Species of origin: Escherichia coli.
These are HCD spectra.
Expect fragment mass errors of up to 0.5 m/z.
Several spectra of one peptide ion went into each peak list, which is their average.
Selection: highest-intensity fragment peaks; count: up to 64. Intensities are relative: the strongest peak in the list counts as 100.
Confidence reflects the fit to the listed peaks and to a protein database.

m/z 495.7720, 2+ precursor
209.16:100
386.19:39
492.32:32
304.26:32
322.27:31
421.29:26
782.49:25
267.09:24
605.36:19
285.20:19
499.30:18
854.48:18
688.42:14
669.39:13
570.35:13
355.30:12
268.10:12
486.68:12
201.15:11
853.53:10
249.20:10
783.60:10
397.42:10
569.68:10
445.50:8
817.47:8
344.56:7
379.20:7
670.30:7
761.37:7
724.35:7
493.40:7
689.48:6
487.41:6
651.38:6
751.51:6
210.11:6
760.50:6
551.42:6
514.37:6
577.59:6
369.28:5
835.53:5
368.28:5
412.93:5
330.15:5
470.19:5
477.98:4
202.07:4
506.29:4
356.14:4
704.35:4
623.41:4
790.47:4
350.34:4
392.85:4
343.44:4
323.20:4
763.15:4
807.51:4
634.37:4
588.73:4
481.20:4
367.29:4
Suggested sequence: HAIVAITEH
Certainty: 0.99
Elemental formula: C44H71N13O13; Theoretical neutral mass: 989.5294 Da; Share of listed intensity explained: 66%; Bonds covered: 7 of 8; Protein's organism: Escherichia coli
Matched peaks: 285.20 y2, 386.19 y3, 499.30 y4, 570.35 y5, 669.39 y6, 782.49 y7, 853.53 y8, 209.16 b2, 322.27 b3, 421.29 b4, 492.32 b5, 605.36 b6, 267.09 y2-H2O, 368.28 y3-H2O, 481.20 y4-H2O, 651.38 y6-H2O, 304.26 b3-H2O, 688.42 b7-H2O, 817.47 b8-H2O, 807.51 a8, 486.68 prec-H2O 2+, 493.40 b5 isotope, 670.30 y6 isotope, 689.48 b7-H2O isotope, 783.60 y7 isotope